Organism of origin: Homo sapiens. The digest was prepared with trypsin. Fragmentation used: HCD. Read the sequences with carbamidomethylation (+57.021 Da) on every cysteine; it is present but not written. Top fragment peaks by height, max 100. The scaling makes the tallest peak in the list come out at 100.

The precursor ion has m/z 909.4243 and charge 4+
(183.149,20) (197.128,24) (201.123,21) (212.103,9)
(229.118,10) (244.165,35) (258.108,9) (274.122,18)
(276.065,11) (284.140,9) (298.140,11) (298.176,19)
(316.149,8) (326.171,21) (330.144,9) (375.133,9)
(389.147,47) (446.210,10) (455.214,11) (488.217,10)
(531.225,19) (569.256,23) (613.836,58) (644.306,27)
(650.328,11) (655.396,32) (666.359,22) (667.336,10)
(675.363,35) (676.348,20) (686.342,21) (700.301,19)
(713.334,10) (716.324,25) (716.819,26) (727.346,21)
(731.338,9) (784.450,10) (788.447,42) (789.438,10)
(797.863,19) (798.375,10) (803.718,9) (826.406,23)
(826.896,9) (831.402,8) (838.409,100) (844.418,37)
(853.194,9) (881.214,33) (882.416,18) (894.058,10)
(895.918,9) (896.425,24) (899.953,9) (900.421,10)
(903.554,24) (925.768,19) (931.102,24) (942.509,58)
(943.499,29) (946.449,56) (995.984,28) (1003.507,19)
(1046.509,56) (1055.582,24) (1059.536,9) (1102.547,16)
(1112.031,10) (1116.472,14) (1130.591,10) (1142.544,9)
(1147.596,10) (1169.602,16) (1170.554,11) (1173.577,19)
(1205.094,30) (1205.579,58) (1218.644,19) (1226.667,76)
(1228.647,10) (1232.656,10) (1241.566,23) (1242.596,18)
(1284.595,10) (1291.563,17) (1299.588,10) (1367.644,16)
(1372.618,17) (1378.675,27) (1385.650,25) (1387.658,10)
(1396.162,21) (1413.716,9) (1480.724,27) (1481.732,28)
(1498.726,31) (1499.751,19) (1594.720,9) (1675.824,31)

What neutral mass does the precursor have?
Taking the proton mass 1.00728 off the m/z and then multiplying by 4 gives 3633.668 Da.

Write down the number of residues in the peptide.
A total of 32 residues.

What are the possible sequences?
- ICDVGVSLPLDENMTVTDPEACYIGTEPWKPK 0.90

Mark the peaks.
{"244.165": "y2", "655.396": "y5", "784.450": "y6", "942.509": "y8", "1055.582": "y9", "1218.644": "y10", "1378.675": "y11", "1675.824": "y14", "838.409": "y14++", "895.918": "y15++", "946.449": "y16++", "995.984": "y17++", "1046.509": "y18++", "1112.031": "y19++", "1396.162": "y24++", "931.102": "y24+++", "274.122": "b2", "389.147": "b3", "488.217": "b4", "644.306": "b6", "731.338": "b7", "844.418": "b8", "1169.602": "b11", "1387.658": "y24-NH3++", "713.334": "b7-H2O", "826.406": "b8-H2O", "298.140": "internal PEA", "298.176": "internal SLP", "316.149": "internal VTD", "326.171": "internal PLD", "375.133": "internal CDV", "455.214": "internal PLDE", "569.256": "internal PLDEN", "700.301": "internal PLDENM"}

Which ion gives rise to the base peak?
m/z 838.409 is assigned as y14++, that is, the last 14 residues (PEACYIGTEPWKPK), charge 2+.

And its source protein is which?
Lymphokine-activated killer T-cell-originated protein kinase (PBK, Q96KB5), residues 184 to 215.

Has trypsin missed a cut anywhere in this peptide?
No, none.

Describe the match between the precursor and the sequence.
m/z calculated: 909.4333. Resulting error: -9.9 ppm.